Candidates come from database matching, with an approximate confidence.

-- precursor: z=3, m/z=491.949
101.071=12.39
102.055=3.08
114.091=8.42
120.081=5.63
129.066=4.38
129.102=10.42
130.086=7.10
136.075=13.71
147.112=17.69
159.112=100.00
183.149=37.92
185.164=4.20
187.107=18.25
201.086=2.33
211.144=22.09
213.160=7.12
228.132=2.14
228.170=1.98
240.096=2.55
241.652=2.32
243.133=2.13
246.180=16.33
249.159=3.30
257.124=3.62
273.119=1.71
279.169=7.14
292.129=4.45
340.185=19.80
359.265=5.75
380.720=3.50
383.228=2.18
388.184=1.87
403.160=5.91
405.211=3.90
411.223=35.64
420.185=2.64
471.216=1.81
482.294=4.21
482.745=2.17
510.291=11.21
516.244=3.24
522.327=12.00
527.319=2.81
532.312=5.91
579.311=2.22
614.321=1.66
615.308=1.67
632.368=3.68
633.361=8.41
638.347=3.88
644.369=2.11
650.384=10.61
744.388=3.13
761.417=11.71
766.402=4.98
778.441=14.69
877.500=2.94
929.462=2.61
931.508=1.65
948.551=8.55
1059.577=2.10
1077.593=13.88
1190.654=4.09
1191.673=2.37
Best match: SVPLEAVQQYIVK [99%]
PTMs: none | Theoretical neutral mass: 1472.8239 Da | Matched intensity: 82% | Bonds covered: 9 of 12 | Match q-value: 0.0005 | Precursor neutral mass: 1472.825 Da | Residues the ladder does not order: S1-V2, P3-L4, A6-V7
Peak assignments: imm. Q 101.071 | imm. E 102.055 | y1-H2O 129.102 | y1-NH3 130.086 | imm. Y 136.075 | y1 147.112 | a2 159.112 | int(PL-CO) 183.149 | int(IV-CO) 185.164 | b2 187.107 | int(EA) 201.086 | int(PL) 211.144 | int(IV) 213.160 | int(VQ) 228.132 | y2-H2O 228.170 | int(LE) 243.133 | y2 246.180 | int(QQ) 257.124 | int(QY) 292.129 | int(PLE) 340.185 | y3 359.265 | int(QYI) 405.211 | int(PLEA) 411.223 | int(QQY) 420.185 | int(PLEAV) 510.291 | y4 522.327 | b6-H2O 579.311 | y5-NH3 633.361 | int(PLEAVQ) 638.347 | y11++ 644.369 | y5 650.384 | y6-NH3 761.417 | y6 778.441 | y8 948.551 | y9-H2O 1059.577 | y9 1077.593

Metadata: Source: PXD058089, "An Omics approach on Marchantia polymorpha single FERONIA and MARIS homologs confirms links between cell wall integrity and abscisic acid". Species of origin: Marchantia polymorpha. Sample details: run type: fraction series; material: thallus with rhizoids; pooled conditions: Tak-1, Tak-2, Mpfer-1, Mpmri-1; extract: strong cation exchange fractionation; fraction: SCX fraction 5. The protease here was trypsin. Setup: Q Exactive Plus, HCD.